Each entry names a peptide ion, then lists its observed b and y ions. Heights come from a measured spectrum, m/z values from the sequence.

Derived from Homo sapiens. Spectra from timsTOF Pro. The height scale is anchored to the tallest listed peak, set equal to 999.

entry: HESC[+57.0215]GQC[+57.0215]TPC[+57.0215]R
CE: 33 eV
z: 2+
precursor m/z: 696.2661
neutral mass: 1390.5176
267.109   999 "b2";
693.281   325 "y5";
821.339   699 "y6";
878.361   325 "y7";
1125.423   899 "y9";
1254.466   325 "y10"

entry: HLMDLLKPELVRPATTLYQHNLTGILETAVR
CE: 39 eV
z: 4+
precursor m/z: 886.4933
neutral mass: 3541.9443
251.150   999 "b2";
345.224   484 "y3";
446.272   452 "y4";
497.218   957 "b4";
575.315   610 "y5";
610.302   568 "b5";
662.373   536 "y12^2+";
688.399   883 "y6";
723.386   547 "b6";
723.419   579 "b12^2+";
801.483   315 "y7";
807.934   221 "y14^2+";
851.481   389 "b7";
858.504   631 "y8";
959.552   116 "y9";
1046.585   558 "b18^2+";
1049.568   463 "y19^2+";
1072.636   263 "y10";
1110.614   389 "b19^2+";
1177.153   273 "y21^2+";
1346.743   210 "y24^2+"

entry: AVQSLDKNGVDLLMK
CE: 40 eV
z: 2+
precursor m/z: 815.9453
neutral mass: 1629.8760
278.153   999 "y2";
299.171   736 "b3";
386.203   728 "b4";
391.237   819 "y3";
499.287   777 "b5";
504.321   638 "y4";
614.314   423 "b6";
619.348   583 "y5";
718.417   146 "y6";
742.409   472 "b7";
775.438   437 "y7";
856.452   402 "b8";
889.481   493 "y8";
913.474   173 "b9";
1012.542   264 "b10";
1017.576   83 "y9";
1127.569   340 "b11";
1132.603   694 "y10";
1240.653   166 "b12";
1245.687   69 "y11";
1332.719   257 "y12";
1353.737   278 "b13";
1484.778   257 "b14"

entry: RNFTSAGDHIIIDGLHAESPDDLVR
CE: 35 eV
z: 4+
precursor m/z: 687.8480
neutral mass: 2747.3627
271.151   154 "b2";
418.220   64 "b3";
493.726   999 "b9^2+";
501.249   301 "y9^2+";
502.298   263 "y4";
550.268   179 "b10^2+";
569.778   551 "y10^2+";
606.299   230 "b5";
606.810   282 "b11^2+";
617.325   359 "y5";
663.352   365 "b12^2+";
677.337   179 "b6";
712.344   70 "y13^2+";
714.378   70 "y6";
734.358   243 "b7";
749.376   288 "b14^2+";
768.886   416 "y14^2+";
801.410   192 "y7";
805.918   186 "b15^2+";
825.428   602 "y15^2+";
849.385   77 "b8";
881.970   314 "y16^2+";
930.453   340 "y8";
950.500   64 "y17^2+";
986.444   295 "b9";
1001.490   480 "y9";
1138.549   135 "y10";
1181.557   141 "b22^2+"

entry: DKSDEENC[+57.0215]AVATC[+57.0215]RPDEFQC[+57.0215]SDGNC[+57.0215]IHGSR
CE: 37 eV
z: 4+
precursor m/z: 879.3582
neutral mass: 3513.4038
244.129   150 "b2";
319.172   424 "y3";
450.709   424 "y8^2+";
456.231   602 "y4";
525.196   547 "b9^2+";
575.231   315 "b5";
631.754   999 "y11^2+";
704.273   739 "b6";
900.410   370 "y8";
924.878   547 "b16^2+";
939.878   164 "y16^2+";
1015.437   588 "y9";
1062.933   698 "b18^2+";
1102.469   137 "y10";
1126.963   630 "b19^2+";
1233.521   520 "y21^2+"

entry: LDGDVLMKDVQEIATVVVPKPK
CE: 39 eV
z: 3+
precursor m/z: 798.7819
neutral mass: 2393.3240
229.118   345 "b2";
244.166   759 "y2";
372.261   232 "y3";
401.167   400 "b4";
434.287   304 "y8^2+";
469.313   999 "y4";
469.805   345 "y9^2+";
494.244   154 "b9^2+";
500.235   241 "b5";
526.347   472 "y10^2+";
543.779   322 "b10^2+";
568.382   309 "y5";
607.808   318 "b11^2+";
613.319   177 "b6";
667.450   890 "y6";
672.329   504 "b12^2+";
728.871   232 "b13^2+";
744.360   227 "b7";
764.390   109 "b14^2+";
766.519   277 "y7";
814.914   331 "b15^2+";
867.566   472 "y8";
872.455   354 "b8";
891.513   104 "y16^2+";
938.603   377 "y9";
948.055   272 "y17^2+";
987.482   54 "b9";
997.590   377 "y18^2+";
1051.687   286 "y10";
1086.550   209 "b10";
1141.127   168 "y21^2+";
1180.730   204 "y11";
1214.609   59 "b11";
1343.651   259 "b12"